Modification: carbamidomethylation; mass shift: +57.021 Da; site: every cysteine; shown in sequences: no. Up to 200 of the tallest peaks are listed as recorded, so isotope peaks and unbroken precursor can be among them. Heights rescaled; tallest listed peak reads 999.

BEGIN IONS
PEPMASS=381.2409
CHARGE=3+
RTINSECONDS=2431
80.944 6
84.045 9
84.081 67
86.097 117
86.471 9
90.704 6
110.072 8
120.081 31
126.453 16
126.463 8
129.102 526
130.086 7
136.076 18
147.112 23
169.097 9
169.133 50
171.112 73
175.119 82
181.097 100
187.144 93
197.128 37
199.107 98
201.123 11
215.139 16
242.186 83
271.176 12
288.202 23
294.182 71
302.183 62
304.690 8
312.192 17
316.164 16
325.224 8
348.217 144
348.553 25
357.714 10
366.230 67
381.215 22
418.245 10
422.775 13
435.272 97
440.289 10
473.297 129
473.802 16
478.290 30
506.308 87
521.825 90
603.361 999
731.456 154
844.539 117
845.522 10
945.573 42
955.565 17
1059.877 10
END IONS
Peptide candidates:
1. VPTLKPAFIR (almost certain, 99%)
Modifications: none | Explained intensity: 79% | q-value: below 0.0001 | Measured neutral mass: 1140.701 Da | Stretches of unproven order: none
Peak assignments: y5 at 603.361, y6 at 731.456, y9+++ at 348.217, y8++ at 473.297, L/I immonium at 86.097, y7 at 844.539, int(PT-H2O) at 181.097, int(PT) at 199.107, y3 at 435.272, int(TL-CO) at 187.144, y9++ at 521.825, y4 at 506.308, int(LK) at 242.186, y1 at 175.119, int(PT-CO) at 171.112, int(PTL-H2O) at 294.182, K-NH3 immonium at 84.081, y6++ at 366.230, y5++ at 302.183, a2 at 169.133, b2 at 197.128, F immonium at 120.081, y9+++ M+1 at 348.553, y2 at 288.202, int(PTL) at 312.192, y8++ M+1 at 473.802, int(PAF) at 316.164, int(TL) at 215.139, y7++ at 422.775, y2-NH3 at 271.176, int(PTLK) at 440.289, y6-NH3++ at 357.714, y3-NH3 at 418.245, int(PA) at 169.097

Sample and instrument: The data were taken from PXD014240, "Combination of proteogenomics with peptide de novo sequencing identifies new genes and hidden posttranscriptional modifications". Species of origin: Sordaria macrospora. Conditions of this sample: strain: R19027 (wild type); genotype: wild type; genome: PRJNA391581; material: mycelium; time: 7 days; medium: BMM liquid medium; method: trypsin digestion, pH 8. Protease: trypsin.